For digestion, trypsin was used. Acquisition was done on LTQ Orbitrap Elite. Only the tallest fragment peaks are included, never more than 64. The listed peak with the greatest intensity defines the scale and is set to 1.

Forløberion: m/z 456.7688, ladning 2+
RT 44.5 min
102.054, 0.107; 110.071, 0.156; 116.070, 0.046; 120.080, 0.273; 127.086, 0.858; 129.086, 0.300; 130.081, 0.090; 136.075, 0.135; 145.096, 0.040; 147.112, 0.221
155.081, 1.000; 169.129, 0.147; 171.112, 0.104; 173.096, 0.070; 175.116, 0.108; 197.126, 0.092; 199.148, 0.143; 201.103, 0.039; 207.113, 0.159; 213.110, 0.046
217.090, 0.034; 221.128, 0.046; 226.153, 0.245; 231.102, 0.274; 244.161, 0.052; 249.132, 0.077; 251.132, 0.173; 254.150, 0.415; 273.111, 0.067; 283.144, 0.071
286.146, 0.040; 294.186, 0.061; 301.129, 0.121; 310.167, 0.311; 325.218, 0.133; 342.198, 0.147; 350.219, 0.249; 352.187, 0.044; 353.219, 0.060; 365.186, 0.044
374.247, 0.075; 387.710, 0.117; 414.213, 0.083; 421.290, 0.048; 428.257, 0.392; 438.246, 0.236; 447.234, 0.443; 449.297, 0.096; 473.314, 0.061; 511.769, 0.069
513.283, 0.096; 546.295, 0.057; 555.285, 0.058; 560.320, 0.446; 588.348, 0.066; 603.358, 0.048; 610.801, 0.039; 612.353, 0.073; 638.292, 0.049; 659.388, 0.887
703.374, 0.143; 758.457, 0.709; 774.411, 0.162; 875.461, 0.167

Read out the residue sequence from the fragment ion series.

The precursor at m/z 456.7688 with charge 2+ has a neutral mass of 911.523 Da.

Start at 19.018 (water plus a proton) and follow the y series from the C-terminus:
y1 147.112: +128.094 = K
y3 447.234: +300.122 = a mass that would fit H + Y, or N + W
y4 560.320: +113.086 = L/I
y5 659.388: +99.068 = V
y6 758.457: +99.069 = V
Delta mass, final y ion to intact peptide (MH+): 154.07 = a mass that would fit G + P

b series, read from the N-terminus, beginning at a proton (1.007):
b2 155.081: +154.074 = a mass that would fit G + P
b3 254.150: +99.069 = V
b4 353.219: +99.069 = V
b6 603.358: +250.139 = a mass that would fit H + L/I
From the last b ion up to MH+ less water: 291.16 = a mass that would fit K + Y

Between the cleavages of b 603.358 and y 447.234, by the precursor mass: 137.05 = H
Between the cleavages of b 603.358 and y 147.112, by the precursor mass: 163.07 = Y

Reading, N- to C-terminus: {154.074}VVLHYK (unresolved stretches are given as masses). Each L may be isoleucine.

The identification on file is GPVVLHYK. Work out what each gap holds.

154.074 Da is GP, whose residues add up to 154.074.
The peptide's calculated mass is 911.523 Da.

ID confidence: very strong, 99%
Matched peaks: 155.081 (b_2) | 659.388 (y_5) | 127.086 (a_2) | 758.457 (y_6) | 560.320 (y_4) | 447.234 (y_3) | 254.150 (b_3) | 428.257 (y_7²⁺) | 350.219 (int VLH) | 226.153 (a_3) | 147.112 (y_1) | 110.071 (Imm-H) | 136.075 (Imm-Y) | 301.129 (int HY) | 513.283 (int VLHY) | 197.126 (int PV) | 414.213 (int LHY) | 353.219 (b_4) | 603.358 (b_6)